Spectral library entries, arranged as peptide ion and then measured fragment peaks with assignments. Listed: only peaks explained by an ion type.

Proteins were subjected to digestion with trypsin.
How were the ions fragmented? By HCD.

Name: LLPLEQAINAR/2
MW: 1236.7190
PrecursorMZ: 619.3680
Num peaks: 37
101.071 14 immonium Q
158.093 15 y1-NH3
175.119 75 y1
183.149 721 internal LP-CO
199.181 380 a2
211.144 369 internal LP
215.139 30 internal LE-CO
227.176 132 b2
240.099 21 internal EQ-H2O
243.134 21 internal LE
246.156 23 y2
258.108 23 internal EQ
324.228 14 b3
340.187 160 internal PLE
343.173 29 y3-NH3
360.199 101 y3
442.229 14 internal LEQA
449.244 11 y8-NH3++
453.271 11 internal LPLE
457.756 12 y8++
468.245 52 internal PLEQ
473.283 149 y4
497.771 21 y9-NH3++
506.283 643 y9++
539.281 56 internal PLEQA
544.321 297 y5
562.823 28 y10++
655.351 73 y6-NH3
672.379 483 y6
783.409 65 y7-H2O
784.395 60 y7-NH3
801.421 999 y7
896.494 12 y8-H2O
897.482 27 y8-NH3
914.505 558 y8
994.534 29 y9-NH3
1011.558 804 y9
Probability correct: 0.99

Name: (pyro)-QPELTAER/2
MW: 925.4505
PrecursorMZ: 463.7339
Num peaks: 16
102.055 575 immonium E
158.093 91 y1-NH3
175.119 615 y1
181.097 462 a2
209.092 547 b2
287.135 64 y2-NH3
304.162 180 y2
338.135 419 b3
358.172 58 y3-NH3
375.199 555 y3
459.220 60 y4-NH3
476.247 999 y4
571.321 58 y5-H2O
589.331 304 y5
700.363 288 y6-H2O
718.374 210 y6
Probability correct: 0.99